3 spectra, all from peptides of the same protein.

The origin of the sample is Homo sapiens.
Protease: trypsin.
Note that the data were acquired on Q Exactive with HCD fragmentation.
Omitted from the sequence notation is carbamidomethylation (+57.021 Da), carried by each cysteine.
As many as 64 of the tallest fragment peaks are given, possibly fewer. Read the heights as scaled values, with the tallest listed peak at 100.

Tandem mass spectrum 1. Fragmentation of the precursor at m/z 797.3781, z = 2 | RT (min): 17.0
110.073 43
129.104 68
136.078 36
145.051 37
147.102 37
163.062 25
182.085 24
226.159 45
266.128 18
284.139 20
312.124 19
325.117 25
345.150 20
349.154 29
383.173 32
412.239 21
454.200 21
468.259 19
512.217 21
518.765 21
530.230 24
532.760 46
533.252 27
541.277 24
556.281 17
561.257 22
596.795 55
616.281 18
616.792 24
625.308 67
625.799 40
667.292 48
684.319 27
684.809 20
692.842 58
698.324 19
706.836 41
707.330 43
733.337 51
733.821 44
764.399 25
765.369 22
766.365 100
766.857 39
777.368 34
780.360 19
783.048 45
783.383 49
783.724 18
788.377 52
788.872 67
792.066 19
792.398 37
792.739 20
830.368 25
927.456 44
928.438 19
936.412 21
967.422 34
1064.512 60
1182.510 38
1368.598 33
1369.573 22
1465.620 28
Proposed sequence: KPWSQHYHQGYY [almost certain]
Ions assigned: 110.073 (imm(H)), 136.078 (imm(Y)), 182.085 (y(1)), 226.159 (b(2)), 345.150 (y(2)), 349.154 (internal QGY), 412.239 (b(3)), 512.217 (y(4)-H2O), 530.230 (y(4)), 532.760 (b(8) 2+), 596.795 (b(9) 2+), 616.792 (b(10)-NH3 2+), 625.308 (b(10) 2+), 667.292 (y(5)), 684.809 (y(10) 2+), 698.324 (b(11)-NH3 2+), 706.836 (b(11) 2+), 733.337 (y(11) 2+), 764.399 (b(6)), 788.377 (p-H2O 2+), 788.872 (p-NH3 2+), 830.368 (y(6)), 927.456 (b(7)), 967.422 (y(7)), 1064.512 (b(8)), 1182.510 (y(9)), 1368.598 (y(10)), 1465.620 (y(11))

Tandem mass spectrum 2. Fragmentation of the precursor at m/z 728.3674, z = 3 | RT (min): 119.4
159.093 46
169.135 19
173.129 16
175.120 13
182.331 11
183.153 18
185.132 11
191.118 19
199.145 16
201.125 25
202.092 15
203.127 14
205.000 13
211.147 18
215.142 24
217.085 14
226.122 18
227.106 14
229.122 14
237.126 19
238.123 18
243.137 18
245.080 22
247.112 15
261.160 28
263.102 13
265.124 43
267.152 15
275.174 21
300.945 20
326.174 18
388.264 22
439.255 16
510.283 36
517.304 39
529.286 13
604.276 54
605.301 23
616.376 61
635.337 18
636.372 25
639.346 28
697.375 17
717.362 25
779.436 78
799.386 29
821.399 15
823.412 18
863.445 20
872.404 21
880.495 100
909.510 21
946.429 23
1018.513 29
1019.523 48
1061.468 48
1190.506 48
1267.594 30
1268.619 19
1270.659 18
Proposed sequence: LPEVAECFDEITYVELQK [almost certain]
Ions assigned: 183.153 (a(2)), 211.147 (b(2)), 275.174 (y(2)), 326.174 (internal PEV), 388.264 (y(3)), 439.255 (b(4)), 510.283 (b(5)), 517.304 (y(4)), 616.376 (y(5)), 639.346 (b(6)), 779.436 (y(6)), 799.386 (b(7)), 863.445 (y(7)-NH3), 880.495 (y(7)), 946.429 (b(8)), 1061.468 (b(9)), 1190.506 (b(10))

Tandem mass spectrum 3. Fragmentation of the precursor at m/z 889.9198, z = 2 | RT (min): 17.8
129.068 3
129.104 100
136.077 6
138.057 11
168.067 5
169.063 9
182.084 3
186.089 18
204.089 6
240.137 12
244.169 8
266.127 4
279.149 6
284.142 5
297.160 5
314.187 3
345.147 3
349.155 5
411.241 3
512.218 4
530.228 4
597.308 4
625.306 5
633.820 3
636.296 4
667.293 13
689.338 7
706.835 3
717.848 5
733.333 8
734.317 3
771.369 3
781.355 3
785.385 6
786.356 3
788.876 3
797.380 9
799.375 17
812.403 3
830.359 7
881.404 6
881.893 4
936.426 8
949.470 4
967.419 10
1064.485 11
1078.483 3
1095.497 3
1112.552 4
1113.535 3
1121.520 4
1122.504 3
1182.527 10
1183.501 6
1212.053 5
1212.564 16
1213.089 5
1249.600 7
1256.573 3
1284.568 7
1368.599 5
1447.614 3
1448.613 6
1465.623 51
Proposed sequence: GQKPWSQHYHQGYY [almost certain]
Ions assigned: 136.077 (imm(Y)), 169.063 (b(2)-NH3), 182.084 (y(1)), 186.089 (b(2)), 266.127 (internal QH), 284.142 (internal PW), 297.160 (b(3)-NH3), 314.187 (b(3)), 345.147 (y(2)), 349.155 (internal QGY), 411.241 (b(4)), 512.218 (y(4)-H2O), 530.228 (y(4)), 625.306 (b(10) 2+), 636.296 (internal PWSQH), 667.293 (y(5)), 689.338 (b(11) 2+), 717.848 (b(12) 2+), 733.333 (y(11) 2+), 788.876 (y(12)-NH3 2+), 797.380 (y(12) 2+), 799.375 (b(13) 2+), 812.403 (b(7)), 830.359 (y(6)), 881.404 (p-NH3 2+), 949.470 (b(8)), 967.419 (y(7)), 1095.497 (b(9)-NH3), 1112.552 (b(9)), 1182.527 (y(9)), 1249.600 (b(10)), 1368.599 (y(10)), 1447.614 (y(11)-H2O), 1448.613 (y(11)-NH3), 1465.623 (y(11))

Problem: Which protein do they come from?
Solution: Heterogeneous nuclear ribonucleoprotein U (HNRNPU, Q00839).

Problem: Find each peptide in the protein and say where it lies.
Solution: LPEVAECFDEITYVELQK (642-659), GQKPWSQHYHQGYY (812-825), KPWSQHYHQGYY (814-825).

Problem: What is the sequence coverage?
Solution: 4% of the protein: 32 of 825 residues.